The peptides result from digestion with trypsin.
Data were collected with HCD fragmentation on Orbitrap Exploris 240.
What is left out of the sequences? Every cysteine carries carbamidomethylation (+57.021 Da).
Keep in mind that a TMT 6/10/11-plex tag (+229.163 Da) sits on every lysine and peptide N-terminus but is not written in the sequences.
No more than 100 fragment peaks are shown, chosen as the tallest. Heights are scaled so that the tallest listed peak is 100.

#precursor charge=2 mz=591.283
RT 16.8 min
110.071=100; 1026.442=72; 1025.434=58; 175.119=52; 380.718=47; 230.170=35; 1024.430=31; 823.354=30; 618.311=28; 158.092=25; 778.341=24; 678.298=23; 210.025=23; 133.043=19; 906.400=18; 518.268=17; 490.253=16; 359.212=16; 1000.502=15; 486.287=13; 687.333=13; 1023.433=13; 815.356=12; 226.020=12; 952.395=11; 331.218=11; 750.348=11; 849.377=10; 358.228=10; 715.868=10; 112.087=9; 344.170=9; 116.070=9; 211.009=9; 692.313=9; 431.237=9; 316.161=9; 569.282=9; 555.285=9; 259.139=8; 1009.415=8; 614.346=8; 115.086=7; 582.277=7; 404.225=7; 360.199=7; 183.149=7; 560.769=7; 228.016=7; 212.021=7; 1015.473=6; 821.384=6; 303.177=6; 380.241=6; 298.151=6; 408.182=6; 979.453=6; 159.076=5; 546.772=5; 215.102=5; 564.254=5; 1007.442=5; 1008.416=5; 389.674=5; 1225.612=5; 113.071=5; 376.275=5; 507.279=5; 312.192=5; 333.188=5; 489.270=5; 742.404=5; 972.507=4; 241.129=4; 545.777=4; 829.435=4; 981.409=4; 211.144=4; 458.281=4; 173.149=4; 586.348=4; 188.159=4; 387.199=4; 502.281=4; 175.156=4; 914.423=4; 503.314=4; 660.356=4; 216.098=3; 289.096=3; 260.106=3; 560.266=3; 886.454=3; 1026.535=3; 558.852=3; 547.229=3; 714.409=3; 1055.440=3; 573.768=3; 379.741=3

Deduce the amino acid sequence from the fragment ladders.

The precursor ion at m/z 591.283 carries charge 2+, so its neutral mass is 1180.551 Da.

Reading from the C-terminal end, the y series starts at water plus a proton (19.018):
y1 175.119: +156.101 = R
y3 333.188: +158.069 = a mass that would fit A + S, or G + T
y4 404.225: +71.037 = A
y5 564.254: +160.029 = C(+57.02)
y6 692.313: +128.059 = Q
y7 823.354: +131.041 = M
Gap between the last y ion and the whole peptide (MH+): 358.20 = E with the terminal +229.16

b series, reading in from the N-terminus, initial value a proton (1.007):
b1 359.212: +358.205 = E with the terminal +229.16
b2 490.253: +131.041 = M
b3 618.311: +128.058 = Q
b4 778.341: +160.030 = C(+57.02)
b5 849.377: +71.036 = A
b6 906.400: +57.023 = G
b7 1007.442: +101.042 = T
From: last b ion; to: whole peptide (MH+ - H2O); difference: 156.11 = R

The match is the peptide EMQCAGTR. Its calculated mass is 1180.553 Da.

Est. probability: 99%
Interpreted peaks: 112.09 is imm. R-NH3, 133.04 is imm. C(cam), 158.09 is y1-NH3, 175.12 is y1, 230.17 is intact tag, 259.14 is y2-NH3, 289.10 is int(CAG), 316.16 is y3-NH3, 331.22 is a1, 333.19 is y3, 359.21 is b1, 387.20 is y4-NH3, 404.23 is y4, 490.25 is b2, 547.23 is y5-NH3, 564.25 is y5, 582.28 is prec-H2O^2+, 618.31 is b3, 692.31 is y6, 750.35 is a4, 778.34 is b4, 821.38 is a5, 823.35 is y7, 849.38 is b5, 906.40 is b6, 979.45 is a7, 1007.44 is b7